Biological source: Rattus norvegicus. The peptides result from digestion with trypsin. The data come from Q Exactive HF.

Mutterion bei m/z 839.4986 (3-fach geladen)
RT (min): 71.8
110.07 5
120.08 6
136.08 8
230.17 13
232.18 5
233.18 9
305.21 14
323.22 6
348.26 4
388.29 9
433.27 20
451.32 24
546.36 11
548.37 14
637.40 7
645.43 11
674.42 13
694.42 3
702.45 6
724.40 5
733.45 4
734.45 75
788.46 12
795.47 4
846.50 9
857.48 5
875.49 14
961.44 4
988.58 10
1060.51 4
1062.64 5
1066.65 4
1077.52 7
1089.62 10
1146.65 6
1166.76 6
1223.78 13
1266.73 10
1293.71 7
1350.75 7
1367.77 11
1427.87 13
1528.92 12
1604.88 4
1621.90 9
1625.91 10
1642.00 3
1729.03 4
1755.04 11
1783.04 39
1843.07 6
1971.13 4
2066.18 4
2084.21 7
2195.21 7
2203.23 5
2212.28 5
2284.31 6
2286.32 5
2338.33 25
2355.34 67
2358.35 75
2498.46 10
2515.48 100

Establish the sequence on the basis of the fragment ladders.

Taking the precursor at m/z 839.4986 with its charge of 3+, we get a neutral mass of 2515.474 Da.

y series, read from the C-terminus, beginning at water plus a proton (19.018):
y1 451.32: +432.30 = K(+304.21)
y2 637.40: +186.08 = W
y3 734.45: +97.05 = P
y4 1166.76: +432.31 = K(+304.21)
y5 1223.78: +57.02 = G
y7 1427.87: +204.09 = a gap, perhaps F + G
y8 1528.92: +101.05 = T
y9 1642.00: +113.08 = L/I
y10 1729.03: +87.03 = S
y11 1843.07: +114.04 = N
y12 1971.13: +128.06 = Q
y13 2084.21: +113.08 = L/I
Gap from the last y ion to MH+: 432.27 = Q with the terminal +304.21

From the N-terminus, the b series, with one proton (1.007) as its origin:
b1 433.27: +432.26 = Q with the terminal +304.21
b2 546.36: +113.09 = L/I
b3 674.42: +128.06 = Q
b4 788.46: +114.04 = N
b5 875.49: +87.03 = S
b6 988.58: +113.09 = L/I
b7 1089.62: +101.04 = T
b8 1146.65: +57.03 = G
b9 1293.71: +147.06 = F
b10 1350.75: +57.04 = G
b11 1783.04: +432.29 = K(+304.21)
b13 2066.18: +283.14 = a gap, perhaps P + W
Last b -> MH+ - H2O (whole peptide): 432.29 = K(+304.21)

Peptide: [TMTpro]-QLQNSLTGFGK[TMTpro]PWK[TMTpro] | calculated mass: 2515.473 Da. Caveat: nothing in these steps tells L from I.

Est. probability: 99%
Peak assignments: y1 at 451.32, y2 at 637.40, y3 at 734.45, y4 at 1166.76, y5 at 1223.78, y7 at 1427.87, y8 at 1528.92, y9 at 1642.00, y10 at 1729.03, y11 at 1843.07, y12 at 1971.13, y13 at 2084.21, b1 at 433.27, b2 at 546.36, b3 at 674.42, b4 at 788.46, b5 at 875.49, b6 at 988.58, b7 at 1089.62, b8 at 1146.65, b9 at 1293.71, b10 at 1350.75, b11 at 1783.04, b13 at 2066.18, b5-H2O at 857.48, a11 at 1755.04, internal GFGK[TMTpro] at 694.42, Imm-F at 120.08, intact tag at 305.21